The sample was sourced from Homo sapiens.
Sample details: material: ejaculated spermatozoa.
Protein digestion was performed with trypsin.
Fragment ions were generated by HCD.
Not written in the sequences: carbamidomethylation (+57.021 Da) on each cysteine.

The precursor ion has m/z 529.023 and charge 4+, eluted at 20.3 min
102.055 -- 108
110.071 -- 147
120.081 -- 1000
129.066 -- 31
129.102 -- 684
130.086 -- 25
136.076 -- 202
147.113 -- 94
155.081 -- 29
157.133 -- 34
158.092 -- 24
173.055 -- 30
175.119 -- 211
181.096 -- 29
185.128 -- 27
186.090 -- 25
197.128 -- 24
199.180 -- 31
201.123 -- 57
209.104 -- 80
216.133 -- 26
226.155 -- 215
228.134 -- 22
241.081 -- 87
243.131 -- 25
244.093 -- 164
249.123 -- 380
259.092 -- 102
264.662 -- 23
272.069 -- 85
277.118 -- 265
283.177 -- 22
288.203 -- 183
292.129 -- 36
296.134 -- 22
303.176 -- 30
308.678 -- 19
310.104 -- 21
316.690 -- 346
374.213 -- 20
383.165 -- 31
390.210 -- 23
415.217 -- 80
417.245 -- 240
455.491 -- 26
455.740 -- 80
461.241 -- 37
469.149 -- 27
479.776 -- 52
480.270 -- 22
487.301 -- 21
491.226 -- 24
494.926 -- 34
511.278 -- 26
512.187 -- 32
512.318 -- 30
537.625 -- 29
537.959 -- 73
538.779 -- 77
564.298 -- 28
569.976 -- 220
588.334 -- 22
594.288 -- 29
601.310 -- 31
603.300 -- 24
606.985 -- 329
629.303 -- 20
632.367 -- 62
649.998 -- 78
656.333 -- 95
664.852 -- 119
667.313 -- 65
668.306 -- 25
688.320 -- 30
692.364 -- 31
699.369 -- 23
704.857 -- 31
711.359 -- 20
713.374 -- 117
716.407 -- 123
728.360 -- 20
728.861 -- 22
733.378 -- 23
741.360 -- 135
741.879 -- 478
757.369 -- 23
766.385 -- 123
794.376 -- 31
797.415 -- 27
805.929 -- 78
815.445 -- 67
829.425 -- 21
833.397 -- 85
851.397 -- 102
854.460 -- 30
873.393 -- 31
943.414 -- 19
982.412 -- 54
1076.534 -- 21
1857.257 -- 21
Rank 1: FEEPKGPPARQEDSKELR - secure, 99%
PTMs: none
Formula: C91H145N27O31
Calculated monoisotopic mass: 2112.0600 Da
Intensity explained: 54%
Cleavages seen: 10 of 17
From protein: Protein chibby homolog 2 (CBY2, Q8NA61)
Species: Homo sapiens
Precursor neutral mass: 2112.063 Da
Stretches of unproven order: F1-E2, P8-D13, S14-K15
Labelled peaks:
| m/z | ion |
|---|---|
| 102.055 | immonium E |
| 120.081 | immonium F |
| 155.081 | int(GP) |
| 158.092 | y1-NH3 |
| 175.119 | y1 |
| 216.133 | int(SK) |
| 226.155 | int(PK) |
| 241.081 | int(EE-H2O) |
| 243.131 | int(EL) |
| 249.123 | a2 |
| 259.092 | int(EE) |
| 264.662 | y4-NH3²⁺ |
| 277.118 | b2 |
| 283.177 | int(PKG) |
| 288.203 | y2 |
| 316.690 | y5²⁺ |
| 417.245 | y3 |
| 494.926 | y13³⁺ |
| 537.625 | y14³⁺ |
| 569.976 | y15³⁺ |
| 632.367 | y5 |
| 656.333 | y11-NH3²⁺ |
| 664.852 | y11²⁺ |
| 704.857 | y12-NH3²⁺ |
| 713.374 | y12²⁺ |
| 733.378 | y13-NH3²⁺ |
| 741.360 | b13²⁺ |
| 741.879 | y13²⁺ |
| 797.415 | y14-NH3²⁺ |
| 805.929 | y14²⁺ |
| 854.460 | y15²⁺ |